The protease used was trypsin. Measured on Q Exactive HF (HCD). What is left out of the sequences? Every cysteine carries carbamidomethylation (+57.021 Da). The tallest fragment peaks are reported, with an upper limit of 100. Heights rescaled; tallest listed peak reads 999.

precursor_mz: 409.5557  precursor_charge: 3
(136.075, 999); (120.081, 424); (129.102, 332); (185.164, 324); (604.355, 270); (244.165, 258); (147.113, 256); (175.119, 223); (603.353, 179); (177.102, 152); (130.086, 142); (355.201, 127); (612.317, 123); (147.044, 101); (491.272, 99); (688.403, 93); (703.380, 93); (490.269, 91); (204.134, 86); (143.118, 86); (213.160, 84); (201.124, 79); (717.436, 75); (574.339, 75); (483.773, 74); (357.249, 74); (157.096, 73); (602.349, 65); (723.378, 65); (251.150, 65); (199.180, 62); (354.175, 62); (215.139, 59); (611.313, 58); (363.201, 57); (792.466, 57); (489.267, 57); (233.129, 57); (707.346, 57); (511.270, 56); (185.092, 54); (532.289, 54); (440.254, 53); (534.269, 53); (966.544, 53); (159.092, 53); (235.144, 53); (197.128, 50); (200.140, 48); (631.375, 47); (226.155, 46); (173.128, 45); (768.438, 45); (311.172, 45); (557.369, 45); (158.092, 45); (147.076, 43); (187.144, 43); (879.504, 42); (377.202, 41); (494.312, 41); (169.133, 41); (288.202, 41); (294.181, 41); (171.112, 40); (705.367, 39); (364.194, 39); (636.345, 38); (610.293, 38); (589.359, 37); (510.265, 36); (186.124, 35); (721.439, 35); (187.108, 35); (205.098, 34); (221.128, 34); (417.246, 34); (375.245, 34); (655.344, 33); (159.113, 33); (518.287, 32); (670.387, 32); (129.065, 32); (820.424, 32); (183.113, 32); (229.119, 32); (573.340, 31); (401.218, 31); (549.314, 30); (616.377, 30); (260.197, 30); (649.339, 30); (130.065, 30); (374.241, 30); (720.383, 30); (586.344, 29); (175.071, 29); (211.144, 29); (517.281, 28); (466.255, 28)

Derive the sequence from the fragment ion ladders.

Precursor (3+) at m/z 409.5557: neutral mass 1225.645 Da.

The y ions, taken from the C-terminus, build up from water plus a proton (19.018):
y1 147.113: +128.095 = K
y2 244.165: +97.052 = P
y3 357.249: +113.084 = L/I
y4 494.312: +137.063 = H
y6 721.439: +227.127 = a gap (could be A + R, or L/I + N, or Q + V, in either order)
y7 792.466: +71.027 = A
y8 879.504: +87.038 = S
y9 966.544: +87.040 = S
From the last y ion up to MH+: 260.11 = a gap (could be L/I + M(+15.99), or P + Y, in either order)

So far the sequence reads [gap 260.11]SSA[gap 227.127]HLPK, with masses in place of the unread parts. L stands for leucine or isoleucine, which have the same mass.

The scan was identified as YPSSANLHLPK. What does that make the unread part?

Gap 260.11 -> YP (260.116)
Gap 227.127 -> NL (227.127)
Peptide mass: 1225.646 Da (calculated).

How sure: near certain, 99%
Assignments: 136.075 imm(Y); 129.102 y1-H2O; 244.165 y2; 147.113 y1; 130.086 y1-NH3; 355.201 y10^3; 483.773 y9^2; 357.249 y3; 792.466 y7; 233.129 a2; 532.289 y10^2; 440.254 y8^2; 966.544 y9; 226.155 y2-H2O; 879.504 y8; 494.312 y4; 721.439 y6